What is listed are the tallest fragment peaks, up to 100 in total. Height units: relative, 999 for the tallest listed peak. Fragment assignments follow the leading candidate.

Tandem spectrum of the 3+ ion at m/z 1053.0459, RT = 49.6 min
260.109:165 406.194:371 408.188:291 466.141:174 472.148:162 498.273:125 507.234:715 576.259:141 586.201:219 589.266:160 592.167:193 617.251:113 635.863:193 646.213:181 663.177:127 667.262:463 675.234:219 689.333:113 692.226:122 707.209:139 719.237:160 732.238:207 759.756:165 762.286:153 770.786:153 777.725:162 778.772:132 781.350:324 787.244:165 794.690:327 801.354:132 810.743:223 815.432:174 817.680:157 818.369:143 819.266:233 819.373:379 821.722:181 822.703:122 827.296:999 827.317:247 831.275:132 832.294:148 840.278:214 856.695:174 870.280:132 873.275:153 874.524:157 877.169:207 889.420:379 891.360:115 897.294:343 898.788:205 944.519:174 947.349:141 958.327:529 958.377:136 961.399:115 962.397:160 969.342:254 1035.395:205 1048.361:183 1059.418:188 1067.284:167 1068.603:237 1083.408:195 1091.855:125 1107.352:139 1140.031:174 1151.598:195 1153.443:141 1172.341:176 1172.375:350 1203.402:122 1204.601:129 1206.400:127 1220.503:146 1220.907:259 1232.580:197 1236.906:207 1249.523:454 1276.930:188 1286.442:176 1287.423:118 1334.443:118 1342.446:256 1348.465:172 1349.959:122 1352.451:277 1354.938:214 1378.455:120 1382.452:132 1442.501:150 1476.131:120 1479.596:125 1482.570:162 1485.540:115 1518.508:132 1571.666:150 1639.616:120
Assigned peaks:
* 406.194 = y3 +AC[Carbamidomethyl]R
* 507.234 = y4 +T
* 667.262 = y5 +C[Carbamidomethyl]
* 827.296 = y6 +C[Carbamidomethyl]
* 958.327 = y7 +M
* 1518.508 = y13
* 759.756 = y13 2+
* 897.294 = y15 2+ +DC[Carbamidomethyl]
* 1220.907 = y21 2+
* 260.109 = b2 +C[Carbamidomethyl]V
* 589.266 = b5 +SLE
* 818.369 = b7 +QT
* 1249.523 = b11
* 1479.596 = b13 +DD
* 1639.616 = b14 +C[Carbamidomethyl]
* 831.275 = y14-NH3 2+
* 801.354 = b7-NH3
Assignment: C[Carbamidomethyl]VSLEQTC[Carbamidomethyl]DGVDDC[Carbamidomethyl]GDGSDEMC[Carbamidomethyl]C[Carbamidomethyl]TAC[Carbamidomethyl]R (99%)
Mods: carbamidomethylation on C1, carbamidomethylation on C8, carbamidomethylation on C14, carbamidomethylation on C22, carbamidomethylation on C23 and carbamidomethylation on C26; Molecular formula: C115H185N37O53S7; Calculated monoisotopic mass: 3156.0963 Da; Precursor error: +6.2 ppm; Share of listed intensity explained: 27%; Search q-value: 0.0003; Neutral mass: 3156.116 Da

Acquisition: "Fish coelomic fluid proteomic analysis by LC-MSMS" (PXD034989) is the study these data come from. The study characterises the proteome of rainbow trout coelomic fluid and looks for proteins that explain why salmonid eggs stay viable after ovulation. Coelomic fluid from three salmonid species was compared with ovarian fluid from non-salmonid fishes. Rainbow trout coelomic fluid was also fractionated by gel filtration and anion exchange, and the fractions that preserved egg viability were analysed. The enzyme used for digestion was trypsin. Instrument | timsTOF Pro.